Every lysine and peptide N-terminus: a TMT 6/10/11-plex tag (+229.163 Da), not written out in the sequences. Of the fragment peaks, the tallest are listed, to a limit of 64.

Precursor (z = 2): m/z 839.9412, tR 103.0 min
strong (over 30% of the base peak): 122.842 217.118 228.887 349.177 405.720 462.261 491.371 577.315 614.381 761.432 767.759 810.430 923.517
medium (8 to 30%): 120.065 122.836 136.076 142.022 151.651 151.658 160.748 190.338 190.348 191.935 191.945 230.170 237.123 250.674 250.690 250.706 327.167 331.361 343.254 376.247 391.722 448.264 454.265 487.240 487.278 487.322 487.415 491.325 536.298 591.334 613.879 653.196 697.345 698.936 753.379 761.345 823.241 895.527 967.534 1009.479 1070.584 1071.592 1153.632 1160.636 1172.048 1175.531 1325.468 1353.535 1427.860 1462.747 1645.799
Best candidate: SHNELIFTYQPT
ID confidence: secure, 99%
Other contenders: n/a
Monoisotopic mass: 1677.8565 Da | Error: +6.7 ppm | Bond coverage: 7 of 11 | Observed mass: 1677.868 Da
Interpreted peaks: y1 120.065, immonium Y 136.076, y2 217.118, whole tag 230.170, y3-H2O 327.167, b2 454.265, b6^2 462.261, b8-H2O^2 577.315, b4 697.345, b5 810.430, b6 923.517, b7 1070.584, b7 iso1 1071.592, b10 1462.747

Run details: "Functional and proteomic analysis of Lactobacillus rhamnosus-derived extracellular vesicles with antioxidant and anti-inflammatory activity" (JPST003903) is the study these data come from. Taxon: Lacticaseibacillus rhamnosus. The protein sample was treated with trypsin for digestion. The spectra were recorded with HCD fragmentation.